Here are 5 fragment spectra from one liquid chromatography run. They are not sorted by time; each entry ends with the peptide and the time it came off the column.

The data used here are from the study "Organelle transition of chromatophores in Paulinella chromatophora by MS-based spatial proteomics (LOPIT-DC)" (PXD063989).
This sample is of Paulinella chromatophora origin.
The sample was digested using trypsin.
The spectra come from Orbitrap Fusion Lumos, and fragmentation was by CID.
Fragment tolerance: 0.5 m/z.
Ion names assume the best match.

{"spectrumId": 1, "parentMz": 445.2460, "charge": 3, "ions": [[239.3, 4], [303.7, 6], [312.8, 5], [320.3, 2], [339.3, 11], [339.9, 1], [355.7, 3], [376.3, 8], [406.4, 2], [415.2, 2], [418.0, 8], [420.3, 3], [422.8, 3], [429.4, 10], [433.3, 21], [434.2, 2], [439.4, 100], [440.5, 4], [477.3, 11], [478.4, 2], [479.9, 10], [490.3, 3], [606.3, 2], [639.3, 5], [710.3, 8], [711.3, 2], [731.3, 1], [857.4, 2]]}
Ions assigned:
- y1, 376.3
- y2, 477.3
- y2^2, 239.3
- y3^2, 312.8
- b3, 639.3
- b4, 710.3
- b4^2, 355.7
- b5, 857.4
- b5^2, 429.4
- b6^2, 479.9
- y3-18, 606.3
- y4-18^2, 339.3
- b5-18^2, 420.3
- prec-18^3, 439.4
- y2 isotope, 478.4
- b4 isotope, 711.3
Likeliest peptide: [+229.1629]-M[+15.9949]FDAFTK[+229.1629] (99%)
RT (min): 66.9

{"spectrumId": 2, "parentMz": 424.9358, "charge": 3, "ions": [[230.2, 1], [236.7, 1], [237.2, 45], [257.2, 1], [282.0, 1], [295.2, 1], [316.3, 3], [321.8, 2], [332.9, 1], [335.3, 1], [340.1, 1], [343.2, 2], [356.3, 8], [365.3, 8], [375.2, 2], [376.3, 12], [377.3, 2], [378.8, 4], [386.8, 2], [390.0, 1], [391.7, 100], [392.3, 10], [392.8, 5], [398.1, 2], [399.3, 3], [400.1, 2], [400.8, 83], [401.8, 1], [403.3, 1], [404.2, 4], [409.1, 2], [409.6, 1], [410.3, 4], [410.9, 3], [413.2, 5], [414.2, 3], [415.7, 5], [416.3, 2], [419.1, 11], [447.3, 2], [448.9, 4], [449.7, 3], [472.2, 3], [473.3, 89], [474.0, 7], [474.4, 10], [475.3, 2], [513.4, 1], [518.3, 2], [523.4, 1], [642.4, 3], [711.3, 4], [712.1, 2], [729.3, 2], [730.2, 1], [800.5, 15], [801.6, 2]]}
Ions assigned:
- y1, 376.3
- y2, 473.3
- y2^2, 237.2
- y4^2, 316.3
- b4, 642.4
- b4^2, 321.8
- b5, 729.3
- b5^2, 365.3
- b6, 800.5
- b6^2, 400.8
- b5-18^2, 356.3
- b6-18^2, 391.7
- prec-18^3, 419.1
- y1 isotope, 377.3
- b5 isotope, 730.2
- b6 isotope, 801.6
Likeliest peptide: [+229.1629]-ALVESAPK[+229.1629] (99%)
RT (min): 46.0

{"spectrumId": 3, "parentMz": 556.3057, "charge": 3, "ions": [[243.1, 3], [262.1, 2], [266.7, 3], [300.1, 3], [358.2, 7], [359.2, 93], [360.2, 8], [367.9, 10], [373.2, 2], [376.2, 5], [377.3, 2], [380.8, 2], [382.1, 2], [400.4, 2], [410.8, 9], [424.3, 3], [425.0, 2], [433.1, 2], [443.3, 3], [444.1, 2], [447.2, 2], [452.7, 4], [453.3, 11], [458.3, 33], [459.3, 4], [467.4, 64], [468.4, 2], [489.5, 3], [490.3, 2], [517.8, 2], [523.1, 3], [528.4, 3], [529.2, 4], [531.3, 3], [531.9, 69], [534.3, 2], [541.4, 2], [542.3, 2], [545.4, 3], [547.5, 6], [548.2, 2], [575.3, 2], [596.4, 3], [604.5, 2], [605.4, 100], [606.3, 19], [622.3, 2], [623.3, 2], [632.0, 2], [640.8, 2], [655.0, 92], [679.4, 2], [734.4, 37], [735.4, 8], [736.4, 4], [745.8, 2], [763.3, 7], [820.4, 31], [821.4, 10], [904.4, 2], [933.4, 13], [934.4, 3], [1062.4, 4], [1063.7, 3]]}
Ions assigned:
- y2, 262.1
- y3, 359.2
- y4, 458.3
- y6, 734.4
- y6^2, 367.9
- y7^2, 424.3
- y8, 904.4
- y8^2, 452.7
- b3, 529.2
- b5, 763.3
- b6, 820.4
- b6^2, 410.8
- b7, 933.4
- b7^2, 467.4
- b8^2, 531.9
- b10^2, 655.0
- y5 or b9^2, 605.4
- y3 isotope, 360.2
- y4 isotope, 459.3
- y6 isotope, 735.4
- b6 isotope, 821.4
- b7 isotope, 934.4
Likeliest peptide: [+229.1629]-AVESFGIEFVPSR (99%)
RT (min): 99.9

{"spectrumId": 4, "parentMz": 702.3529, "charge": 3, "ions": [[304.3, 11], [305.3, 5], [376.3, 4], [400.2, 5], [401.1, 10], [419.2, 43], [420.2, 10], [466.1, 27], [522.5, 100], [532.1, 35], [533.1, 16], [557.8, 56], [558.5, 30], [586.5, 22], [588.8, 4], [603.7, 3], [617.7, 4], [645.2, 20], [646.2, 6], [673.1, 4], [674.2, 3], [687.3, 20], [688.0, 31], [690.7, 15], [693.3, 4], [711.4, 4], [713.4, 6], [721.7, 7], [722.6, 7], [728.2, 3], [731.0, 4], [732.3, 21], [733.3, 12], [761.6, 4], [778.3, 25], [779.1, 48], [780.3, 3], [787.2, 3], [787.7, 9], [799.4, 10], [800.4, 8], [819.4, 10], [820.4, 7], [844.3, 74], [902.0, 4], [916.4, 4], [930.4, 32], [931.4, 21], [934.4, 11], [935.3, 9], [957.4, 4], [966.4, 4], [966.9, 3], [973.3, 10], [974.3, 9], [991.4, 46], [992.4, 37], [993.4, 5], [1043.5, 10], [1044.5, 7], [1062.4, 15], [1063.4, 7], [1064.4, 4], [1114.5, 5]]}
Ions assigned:
- y3, 419.2
- y4, 532.1
- y5, 645.2
- y6, 732.3
- y7, 819.4
- y8, 934.4
- y9, 991.4
- y10, 1062.4
- b4, 728.2
- b5, 799.4
- b6, 930.4
- b7, 1043.5
- b8, 1114.5
- b8^2, 557.8
- b9^2, 586.5
- b11^2, 687.3
- b12^2, 731.0
- b13^2, 787.7
- b14^2, 844.3
- y3-18, 401.1
- y8-18, 916.4
- b12-18^2, 721.7
- b13-18^2, 778.3
- y3 isotope, 420.2
- y4 isotope, 533.1
- y5 isotope, 646.2
- y6 isotope, 733.3
- b6 isotope, 931.4
- y8 isotope, 935.3
- y9 isotope, 992.4
- y10 isotope, 1063.4
Likeliest peptide: [+229.1629]-YATYAMLAGDSSILDER (99%)
RT (min): 103.4

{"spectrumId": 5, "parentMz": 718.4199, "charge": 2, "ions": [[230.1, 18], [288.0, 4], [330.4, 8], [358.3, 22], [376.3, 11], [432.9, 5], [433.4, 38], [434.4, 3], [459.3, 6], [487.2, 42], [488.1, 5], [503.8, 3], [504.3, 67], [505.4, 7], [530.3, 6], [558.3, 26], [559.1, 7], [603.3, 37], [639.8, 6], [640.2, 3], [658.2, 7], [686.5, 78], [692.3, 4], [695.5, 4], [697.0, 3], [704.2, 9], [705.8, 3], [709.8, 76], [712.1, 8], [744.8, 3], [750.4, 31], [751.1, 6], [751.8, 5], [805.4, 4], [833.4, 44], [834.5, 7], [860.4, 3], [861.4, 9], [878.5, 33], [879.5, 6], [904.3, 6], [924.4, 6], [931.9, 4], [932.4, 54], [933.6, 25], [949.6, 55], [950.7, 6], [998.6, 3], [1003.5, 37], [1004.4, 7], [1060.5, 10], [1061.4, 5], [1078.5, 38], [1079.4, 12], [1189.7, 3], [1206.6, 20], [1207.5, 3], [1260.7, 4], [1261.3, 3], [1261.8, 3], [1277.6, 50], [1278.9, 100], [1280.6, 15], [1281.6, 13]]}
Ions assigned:
- y1, 376.3
- y2, 433.4
- y3, 504.3
- y4, 603.3
- y5, 750.4
- y6, 878.5
- y7, 949.6
- y8, 1078.5
- b1, 358.3
- b2, 487.2
- b3, 558.3
- b5, 833.4
- b6, 932.4
- b7, 1003.5
- b8, 1060.5
- y6-18, 860.4
- y6-17, 861.4
- a1, 330.4
- a2, 459.3
- a3, 530.3
- a5, 805.4
- prec-18^2, 709.8
- y2 isotope, 434.4
- b2 isotope, 488.1
- y3 isotope, 505.4
- b3 isotope, 559.1
- b5 isotope, 834.5
- y6 isotope, 879.5
- b6 isotope, 933.6
- y7 isotope, 950.7
- b7 isotope, 1004.4
- b8 isotope, 1061.4
- y8 isotope, 1079.4
Likeliest peptide: [+229.1629]-QEAQFVAGK[+229.1629] (99%)
RT (min): 45.1